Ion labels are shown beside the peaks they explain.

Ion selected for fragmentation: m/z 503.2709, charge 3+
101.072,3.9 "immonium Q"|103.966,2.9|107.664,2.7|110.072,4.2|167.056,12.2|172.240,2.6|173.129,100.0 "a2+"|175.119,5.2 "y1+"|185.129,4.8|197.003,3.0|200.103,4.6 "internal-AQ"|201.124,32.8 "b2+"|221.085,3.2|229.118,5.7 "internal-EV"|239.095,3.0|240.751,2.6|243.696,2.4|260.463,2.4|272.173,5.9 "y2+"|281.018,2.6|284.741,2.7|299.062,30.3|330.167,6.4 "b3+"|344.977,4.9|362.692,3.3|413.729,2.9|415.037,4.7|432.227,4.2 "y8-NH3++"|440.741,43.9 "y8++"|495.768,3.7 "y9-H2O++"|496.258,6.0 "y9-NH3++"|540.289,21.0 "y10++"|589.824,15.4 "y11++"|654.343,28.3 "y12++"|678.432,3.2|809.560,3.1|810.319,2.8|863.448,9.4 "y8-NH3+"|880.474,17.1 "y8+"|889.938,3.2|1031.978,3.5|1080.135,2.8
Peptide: SLEVAQPGPSNRPR
Confidence in the match: very likely, 90%
Next best: none in contention
Modifications: none; Theoretical neutral mass: 1506.7903 Da; Explained intensity: 73%; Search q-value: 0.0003; Protein match: Basement membrane-specific heparan sulfate proteoglycan core protein (HSPG2, P98160); Position in protein: 1510-1523; Protein's organism: Homo sapiens; Peptide ends: one end was not made by the enzyme; Order taken from the database: S1-L2, A5-Q6, P7-R12

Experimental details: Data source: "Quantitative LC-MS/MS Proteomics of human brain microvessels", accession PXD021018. The analysed material came from Homo sapiens. Label-free quantitative proteomics of microvessels isolated from human brain samples to measure drug-metabolizing enzymes, transporters and other proteins for use in physiologically based pharmacokinetic models. The samples are individual donor brains. Experimental condition: material: brain microvessels; extract: tryptic peptides (FASP). Protein cleavage by trypsin. Fragmentation: HCD; instrument: Q Exactive HF.